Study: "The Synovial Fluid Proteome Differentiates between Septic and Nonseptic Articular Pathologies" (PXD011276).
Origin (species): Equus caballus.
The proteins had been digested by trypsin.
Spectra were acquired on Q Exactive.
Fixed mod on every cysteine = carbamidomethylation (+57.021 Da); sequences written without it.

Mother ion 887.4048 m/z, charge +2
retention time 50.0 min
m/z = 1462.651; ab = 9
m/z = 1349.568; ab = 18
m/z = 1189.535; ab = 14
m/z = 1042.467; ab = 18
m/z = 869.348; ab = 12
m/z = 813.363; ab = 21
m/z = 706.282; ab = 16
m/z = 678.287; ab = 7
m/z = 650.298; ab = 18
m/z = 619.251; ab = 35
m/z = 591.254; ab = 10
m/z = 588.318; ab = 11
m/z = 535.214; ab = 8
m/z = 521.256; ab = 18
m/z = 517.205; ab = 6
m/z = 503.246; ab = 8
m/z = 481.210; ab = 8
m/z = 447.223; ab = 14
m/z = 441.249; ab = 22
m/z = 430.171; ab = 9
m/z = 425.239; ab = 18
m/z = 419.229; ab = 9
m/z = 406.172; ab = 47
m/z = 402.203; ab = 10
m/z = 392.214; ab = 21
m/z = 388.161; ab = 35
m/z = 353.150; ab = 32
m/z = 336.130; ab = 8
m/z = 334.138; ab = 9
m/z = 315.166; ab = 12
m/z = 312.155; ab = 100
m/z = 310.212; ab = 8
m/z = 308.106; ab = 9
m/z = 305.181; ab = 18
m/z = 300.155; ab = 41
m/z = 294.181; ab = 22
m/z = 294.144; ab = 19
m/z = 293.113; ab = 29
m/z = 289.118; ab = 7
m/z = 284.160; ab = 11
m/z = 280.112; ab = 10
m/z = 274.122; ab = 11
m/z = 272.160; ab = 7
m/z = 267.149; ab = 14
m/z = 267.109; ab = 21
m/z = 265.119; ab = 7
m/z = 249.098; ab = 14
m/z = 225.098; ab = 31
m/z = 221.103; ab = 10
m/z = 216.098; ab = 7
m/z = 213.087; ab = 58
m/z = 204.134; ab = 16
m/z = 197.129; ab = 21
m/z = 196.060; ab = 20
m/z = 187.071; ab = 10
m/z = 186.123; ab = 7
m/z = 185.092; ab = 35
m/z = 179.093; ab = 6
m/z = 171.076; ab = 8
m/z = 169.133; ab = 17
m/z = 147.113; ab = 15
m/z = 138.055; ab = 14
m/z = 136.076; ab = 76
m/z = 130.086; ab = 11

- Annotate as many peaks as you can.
  147.11  y1
204.13  y2
305.18  y3
392.21  y4
521.26  y5
650.30  y6
813.36  y7
1042.47  y9
1189.54  y10
1349.57  y11
1462.65  y12
213.09  b2
312.16  b3
425.24  b4
130.09  y1-NH3
186.12  y2-H2O
503.25  y5-H2O
294.14  b3-H2O
185.09  a2
284.16  a3
169.13  internal PV-CO
197.13  internal PV
265.12  internal YE-CO
274.12  internal LC
280.11  internal CF-CO
293.11  internal YE
308.11  internal CF
310.21  internal PVL
136.08  imm Y

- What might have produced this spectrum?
  DPVLCFTQYEESTGK
Est. probability: 99%

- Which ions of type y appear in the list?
  y1, y2, y3, y4, y5, y6, y7, y9, y10, y11 and y12.

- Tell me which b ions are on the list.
  b2, b3 and b4.